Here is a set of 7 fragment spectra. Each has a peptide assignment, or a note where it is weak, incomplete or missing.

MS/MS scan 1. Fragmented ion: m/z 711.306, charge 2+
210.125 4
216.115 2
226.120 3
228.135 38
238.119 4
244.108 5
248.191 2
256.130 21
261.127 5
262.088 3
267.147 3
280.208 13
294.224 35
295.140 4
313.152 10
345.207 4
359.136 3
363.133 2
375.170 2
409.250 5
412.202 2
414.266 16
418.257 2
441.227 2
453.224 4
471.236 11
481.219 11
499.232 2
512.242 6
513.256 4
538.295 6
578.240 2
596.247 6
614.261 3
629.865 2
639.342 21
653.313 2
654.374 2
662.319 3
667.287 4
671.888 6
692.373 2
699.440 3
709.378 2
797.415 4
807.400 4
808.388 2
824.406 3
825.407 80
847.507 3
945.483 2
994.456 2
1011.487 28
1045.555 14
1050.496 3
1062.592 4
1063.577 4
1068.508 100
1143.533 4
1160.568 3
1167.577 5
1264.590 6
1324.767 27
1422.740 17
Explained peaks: 294.224 y2 +LR[Label:13C(6)] | 409.250 y3 +D | 538.295 y4 +E | 639.342 y5 +T | 825.407 y7 +DA | 1011.487 y8 +W | 1068.508 y9 +G | 1167.577 y10 +V | 692.373 y6-H2O | 807.400 y7-H2O | 808.388 y7-NH3 | 994.456 y8-NH3 | 1050.496 y9-H2O | 256.130 b3-H3PO4 | 313.152 b4-H3PO4 | 499.232 b5-H3PO4 | 614.261 b6-H3PO4 | 662.319 precursor-H3PO4^2+ | 216.115 int(GW-CO) | 244.108 int(GW) | 359.136 int(GWD)
Plausible peptides:
1. S[Phospho]SVGWDATEDLR[Label:13C(6)]	low, 55%
2. SS[Phospho]VGWDATEDLR[Label:13C(6)]	low, 45%
The site of the modification is ambiguous.
Measured neutral mass: 1420.597 Da

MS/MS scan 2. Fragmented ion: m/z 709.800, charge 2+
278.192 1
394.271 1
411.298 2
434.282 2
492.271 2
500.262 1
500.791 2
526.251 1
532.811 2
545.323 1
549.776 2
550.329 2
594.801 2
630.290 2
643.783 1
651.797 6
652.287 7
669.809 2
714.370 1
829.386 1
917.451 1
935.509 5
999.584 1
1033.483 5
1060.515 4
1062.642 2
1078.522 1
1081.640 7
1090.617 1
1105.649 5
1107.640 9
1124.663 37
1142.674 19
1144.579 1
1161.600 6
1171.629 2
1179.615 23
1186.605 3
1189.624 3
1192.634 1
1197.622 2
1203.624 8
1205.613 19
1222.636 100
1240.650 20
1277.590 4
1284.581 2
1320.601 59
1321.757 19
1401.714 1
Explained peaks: 1060.515 y8 | 652.287 y10^2+ +NE | 1205.613 y10-H3PO4 | 643.783 y10-NH3^2+
Plausible peptides:
1. DNESTIS[Phospho]FYTR[Label:13C(6)]	very low, 30%
2. DNEST[Phospho]ISFYTR[Label:13C(6)]	very low, 15%
3. DNES[Phospho]TISFYTR[Label:13C(6)]	very low, 10%
The site of the modification is ambiguous.
Measured neutral mass: 1417.585 Da

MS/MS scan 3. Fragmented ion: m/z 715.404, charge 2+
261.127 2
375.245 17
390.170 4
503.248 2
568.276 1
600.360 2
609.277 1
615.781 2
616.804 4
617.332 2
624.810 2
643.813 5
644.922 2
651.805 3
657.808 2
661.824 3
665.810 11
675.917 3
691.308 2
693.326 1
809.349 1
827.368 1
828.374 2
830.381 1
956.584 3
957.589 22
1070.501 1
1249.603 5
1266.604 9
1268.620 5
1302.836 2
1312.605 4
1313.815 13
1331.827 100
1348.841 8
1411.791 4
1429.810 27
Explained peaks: 375.245 y3 +PPR[Label:13C(6)] | 600.360 y11-H3PO4^2+ | 957.589 b9-H3PO4 | 616.804 b11-NH3^2+ | 1429.810 precursor
Plausible peptides:
1. K[Label:2H(4)]PNATR[Label:13C(6)]PVT[Phospho]PPR[Label:13C(6)]	low, 55%
Measured neutral mass: 1428.793 Da

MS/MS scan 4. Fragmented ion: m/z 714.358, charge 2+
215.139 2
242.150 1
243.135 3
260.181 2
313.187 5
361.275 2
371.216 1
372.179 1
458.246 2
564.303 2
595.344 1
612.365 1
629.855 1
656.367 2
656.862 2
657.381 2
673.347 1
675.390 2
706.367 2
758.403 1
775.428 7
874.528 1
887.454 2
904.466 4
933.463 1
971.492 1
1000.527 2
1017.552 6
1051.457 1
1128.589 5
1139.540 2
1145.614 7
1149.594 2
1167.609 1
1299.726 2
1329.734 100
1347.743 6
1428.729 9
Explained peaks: 313.187 b3 +AIQ | 612.365 y5-H3PO4 | 775.428 y6-H3PO4 | 904.466 y7-H3PO4 | 1017.552 y8-H3PO4 | 1145.614 y9-H3PO4 | 629.855 y10-H3PO4^2+ | 1149.594 b10-H3PO4
Plausible peptides:
1. AIQLEYS[Phospho]EAR[Label:13C(6)]R[Label:13C(6)]	low, 55%
Measured neutral mass: 1426.701 Da

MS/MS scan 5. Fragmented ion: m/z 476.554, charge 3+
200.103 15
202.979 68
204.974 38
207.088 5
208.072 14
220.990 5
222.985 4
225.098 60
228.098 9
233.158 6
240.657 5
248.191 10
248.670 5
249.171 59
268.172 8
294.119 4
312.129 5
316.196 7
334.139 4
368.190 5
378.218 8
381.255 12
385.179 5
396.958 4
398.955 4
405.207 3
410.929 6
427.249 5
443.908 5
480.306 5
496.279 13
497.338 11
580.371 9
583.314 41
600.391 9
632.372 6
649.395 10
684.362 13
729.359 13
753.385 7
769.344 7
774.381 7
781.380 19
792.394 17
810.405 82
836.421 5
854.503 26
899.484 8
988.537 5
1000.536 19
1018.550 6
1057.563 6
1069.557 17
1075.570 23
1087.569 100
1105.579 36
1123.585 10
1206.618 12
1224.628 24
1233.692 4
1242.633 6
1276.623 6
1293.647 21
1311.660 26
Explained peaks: 497.338 y4 | 249.171 y4^2+ | 225.098 b2 +SH | 312.129 b3 +S | 480.306 y4-NH3 | 240.657 y4-NH3^2+ | 580.371 y5-H2O | 378.218 y7-NH3^2+ | 1018.550 y9-H3PO4 | 1105.579 y10-H3PO4 | 1242.633 y11-H3PO4 | 207.088 b2-H2O | 294.119 b3-H2O | 443.908 precursor-H3PO4^3+
Plausible peptides:
1. SHST[Phospho]YSSTPGR[Label:13C(6)]R[Label:13C(6)]	low, 45%
2. SHSTYSST[Phospho]PGR[Label:13C(6)]R[Label:13C(6)]	very low, 20%
3. SHSTYS[Phospho]STPGR[Label:13C(6)]R[Label:13C(6)]	very low, 5%
4. SHSTYSS[Phospho]TPGR[Label:13C(6)]R[Label:13C(6)]	very low, 5%
The site of the modification is ambiguous.
Measured neutral mass: 1426.640 Da

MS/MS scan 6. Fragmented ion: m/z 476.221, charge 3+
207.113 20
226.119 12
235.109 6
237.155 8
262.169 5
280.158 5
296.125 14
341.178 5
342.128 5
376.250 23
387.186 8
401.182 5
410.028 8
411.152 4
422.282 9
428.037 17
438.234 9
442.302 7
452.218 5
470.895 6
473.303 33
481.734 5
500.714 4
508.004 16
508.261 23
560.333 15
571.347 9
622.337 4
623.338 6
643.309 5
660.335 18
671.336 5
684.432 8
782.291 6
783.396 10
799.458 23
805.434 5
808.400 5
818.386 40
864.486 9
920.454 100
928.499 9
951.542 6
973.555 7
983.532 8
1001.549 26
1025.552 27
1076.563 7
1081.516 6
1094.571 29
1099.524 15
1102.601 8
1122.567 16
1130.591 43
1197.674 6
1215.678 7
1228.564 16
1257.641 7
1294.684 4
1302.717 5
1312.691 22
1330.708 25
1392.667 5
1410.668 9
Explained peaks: 442.302 y3 +ER[Label:13C(6)]K[Label:2H(4)] | 571.347 y4 +E | 684.432 y5 +L | 799.458 y6 +D | 928.499 y7 +E | 1025.552 y8 +P | 235.109 b2 +AY | 1094.571 y9-H3PO4 | 1257.641 y10-H3PO4 | 401.182 b4-H3PO4 | 207.113 a2
Plausible peptides:
1. AYS[Phospho]PEDLEER[Label:13C(6)]K[Label:2H(4)]	fairly high, 95%
PTMs: phosphorylation on S3, a heavy SILAC label on R10 and a SILAC label on K11 | Chemical formula: C51[13C]6H86[2H]4N15O25P | Measured neutral mass: 1425.641 Da

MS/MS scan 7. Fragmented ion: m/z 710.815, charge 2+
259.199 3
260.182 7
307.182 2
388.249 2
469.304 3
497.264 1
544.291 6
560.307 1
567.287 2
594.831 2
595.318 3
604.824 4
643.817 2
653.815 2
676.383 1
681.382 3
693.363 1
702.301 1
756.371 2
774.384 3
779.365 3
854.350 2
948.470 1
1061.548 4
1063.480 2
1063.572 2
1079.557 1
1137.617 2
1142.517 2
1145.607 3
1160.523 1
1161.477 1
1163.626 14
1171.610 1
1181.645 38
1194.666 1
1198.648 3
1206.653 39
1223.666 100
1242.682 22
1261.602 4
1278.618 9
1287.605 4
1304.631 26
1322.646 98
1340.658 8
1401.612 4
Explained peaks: 567.287 y4 | 779.365 y6 +PD | 1161.477 y9 +NTS[Phospho] | 260.182 b2 +R[Label:13C(6)]P | 854.350 b7 | 307.182 y3-H3PO4 | 469.304 y4-H3PO4 | 681.382 y6-H3PO4 | 1063.480 y9-H3PO4 | 1160.523 y10-H3PO4 | 544.291 b5-H3PO4 | 756.371 b7-H3PO4 | 1142.517 b10-H3PO4 | 702.301 precursor-NH3^2+
Plausible peptides:
1. R[Label:13C(6)]PNTS[Phospho]PDR[Label:13C(6)]GS[Phospho]R[Label:13C(6)]	medium, 75%
2. R[Label:13C(6)]PNT[Phospho]SPDR[Label:13C(6)]GS[Phospho]R[Label:13C(6)]	very low, 10%
The site of the modification is ambiguous.
Measured neutral mass: 1419.615 Da

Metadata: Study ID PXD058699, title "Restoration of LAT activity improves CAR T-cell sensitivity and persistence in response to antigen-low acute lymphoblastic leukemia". Derived from Homo sapiens. Protease for the digest: trypsin. MS/MS acquired on Q Exactive HF-X. Multiply charged fragments may be listed at their singly charged m/z, since the data were charge-deconvoluted.